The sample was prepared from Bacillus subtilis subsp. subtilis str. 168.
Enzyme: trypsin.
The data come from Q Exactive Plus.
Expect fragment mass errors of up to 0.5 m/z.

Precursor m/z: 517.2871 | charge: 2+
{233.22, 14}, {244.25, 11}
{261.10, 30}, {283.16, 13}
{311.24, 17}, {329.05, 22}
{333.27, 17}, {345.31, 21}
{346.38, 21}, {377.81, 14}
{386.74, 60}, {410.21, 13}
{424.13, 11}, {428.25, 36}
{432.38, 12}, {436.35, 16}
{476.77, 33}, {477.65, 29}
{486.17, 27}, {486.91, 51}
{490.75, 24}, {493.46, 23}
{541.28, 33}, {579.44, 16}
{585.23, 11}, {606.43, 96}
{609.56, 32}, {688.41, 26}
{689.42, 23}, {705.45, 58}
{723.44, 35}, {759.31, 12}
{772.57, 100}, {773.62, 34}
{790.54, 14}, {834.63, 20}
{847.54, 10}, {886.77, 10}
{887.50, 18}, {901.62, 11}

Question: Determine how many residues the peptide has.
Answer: It has 10 residues.

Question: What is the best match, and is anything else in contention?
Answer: WGTGTVVSVK, 0.99

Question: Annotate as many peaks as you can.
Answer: b2 244.25; y3 333.27; b3 or y7++ 345.31; y4 432.38; y8 790.54; y9 847.54; b9 887.50

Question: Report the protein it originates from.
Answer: ATP-dependent DNA helicase PcrA (pcrA, O34580), residues 699 to 708.

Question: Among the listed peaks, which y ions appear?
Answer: y3, y4, y8 and y9.